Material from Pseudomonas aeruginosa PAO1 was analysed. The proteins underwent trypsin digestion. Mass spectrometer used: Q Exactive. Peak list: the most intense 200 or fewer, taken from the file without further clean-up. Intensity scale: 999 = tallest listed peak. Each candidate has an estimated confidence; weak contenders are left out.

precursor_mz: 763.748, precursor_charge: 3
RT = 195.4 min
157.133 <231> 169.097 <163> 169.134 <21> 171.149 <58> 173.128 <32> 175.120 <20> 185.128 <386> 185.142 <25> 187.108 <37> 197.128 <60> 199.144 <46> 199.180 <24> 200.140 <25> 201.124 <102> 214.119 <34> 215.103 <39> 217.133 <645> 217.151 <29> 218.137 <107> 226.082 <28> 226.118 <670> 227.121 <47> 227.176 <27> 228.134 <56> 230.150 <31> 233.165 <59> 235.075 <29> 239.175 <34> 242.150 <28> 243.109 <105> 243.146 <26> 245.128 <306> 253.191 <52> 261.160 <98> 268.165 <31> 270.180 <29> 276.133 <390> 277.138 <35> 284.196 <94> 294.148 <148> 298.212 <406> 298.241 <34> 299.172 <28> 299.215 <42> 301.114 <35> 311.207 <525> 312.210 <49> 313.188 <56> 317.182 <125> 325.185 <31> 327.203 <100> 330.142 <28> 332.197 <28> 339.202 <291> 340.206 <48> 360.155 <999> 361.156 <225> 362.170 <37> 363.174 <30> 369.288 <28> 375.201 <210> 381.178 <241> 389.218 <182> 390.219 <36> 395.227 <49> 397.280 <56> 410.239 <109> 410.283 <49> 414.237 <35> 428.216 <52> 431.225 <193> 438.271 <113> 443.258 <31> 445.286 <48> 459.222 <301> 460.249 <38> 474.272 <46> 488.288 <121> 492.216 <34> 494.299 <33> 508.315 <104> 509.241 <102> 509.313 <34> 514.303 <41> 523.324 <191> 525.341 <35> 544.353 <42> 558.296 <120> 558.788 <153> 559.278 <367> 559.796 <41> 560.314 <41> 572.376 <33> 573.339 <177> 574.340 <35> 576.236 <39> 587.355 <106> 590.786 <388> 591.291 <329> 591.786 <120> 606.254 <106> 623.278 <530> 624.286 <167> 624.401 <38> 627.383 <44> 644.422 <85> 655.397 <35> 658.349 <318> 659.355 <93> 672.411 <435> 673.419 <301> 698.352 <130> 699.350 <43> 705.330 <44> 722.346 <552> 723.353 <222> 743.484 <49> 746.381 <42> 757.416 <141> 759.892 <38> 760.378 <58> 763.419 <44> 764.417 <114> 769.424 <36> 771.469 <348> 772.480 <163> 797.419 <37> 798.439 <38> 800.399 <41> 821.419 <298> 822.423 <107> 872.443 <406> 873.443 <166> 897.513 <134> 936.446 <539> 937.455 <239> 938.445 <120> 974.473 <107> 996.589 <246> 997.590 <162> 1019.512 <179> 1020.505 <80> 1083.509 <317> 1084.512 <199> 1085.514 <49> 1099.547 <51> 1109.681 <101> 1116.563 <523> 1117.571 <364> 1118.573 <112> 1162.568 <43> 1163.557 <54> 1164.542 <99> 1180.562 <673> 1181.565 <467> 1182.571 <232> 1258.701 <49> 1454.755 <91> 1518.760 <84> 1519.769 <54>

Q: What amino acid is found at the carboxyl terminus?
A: K (lysine).

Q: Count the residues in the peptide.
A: Peptide length = 21 residues.

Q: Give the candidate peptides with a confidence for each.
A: ALLFQVVPAGLPFDVVNQSM(ox)K
Estimated confidence: near certain
Also possible: n/a

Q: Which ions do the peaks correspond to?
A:
int(PFD)	360.155
y10	1180.562
int(PAG)	226.118
y6	722.346
y8	936.446
y5	623.278
y10-CH4SO	1116.563
y10+i	1181.565
b6	672.411
b3	298.212
y8-CH4SO	872.443
y10^2	590.786
b2	185.128
y10-CH4SO+i	1117.571
b7	771.469
y10^2+i	591.291
y6-CH4SO	658.349
y9	1083.509
int(PFDV)	459.222
b6+i	673.419
y7	821.419
int(PAGL)	339.202
b10	996.589
y3	381.178
y8+i	937.455
y10+2i	1182.571
a2	157.133
int(PFD)+i	361.156
y6+i	723.353
int(FQV)	375.201
y9+i	1084.512
int(LFQ)	389.218
y9-CH4SO	1019.512
b5	573.339
y5+i	624.286
y8-CH4SO+i	873.443
b10+i	997.590
y10-CH4SO^2	558.788
y2	294.148
y7-CH4SO	757.416
y3-CH4SO	317.182
int(LFQV)	488.288
int(PFDVV)	558.296
y10-CH4SO+2i	1118.573
y7+i	822.423
y5-NH3	606.254
y4	509.241
b11	1109.681
int(QVV)	327.203
y6-CH4SO+i	659.355
y14-CH4SO	1454.755
y14	1518.760
int(VVN)	313.188
y14+i	1519.769
y10-NH3	1163.557
int(DVVN)	428.216
a7	743.484
y9+2i	1085.514
b4	445.286
int(PAGL)+i	340.206
int(PAG)+i	227.121
int(FQVV)	474.272
y6-NH3	705.330
y10-H2O	1162.568
b3+i	299.215
y15-H2O^2	800.399
y14^2	759.892
int(FDV)	362.170
int(LFQ)+i	390.219
b5+i	574.340
y4-NH3	492.216
int(VPAG)	325.185
int(VPA)	268.165
y2-CH4SO	230.150
int(NQS)	330.142
int(AGL)	242.150

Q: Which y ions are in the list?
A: y2, y3, y4, y5, y6, y7, y8, y9, y10 and y14.

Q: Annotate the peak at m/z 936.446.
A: Ion y8 is the peak at m/z 936.446: the last 8 residues (DVVNQSMK), charge 1+.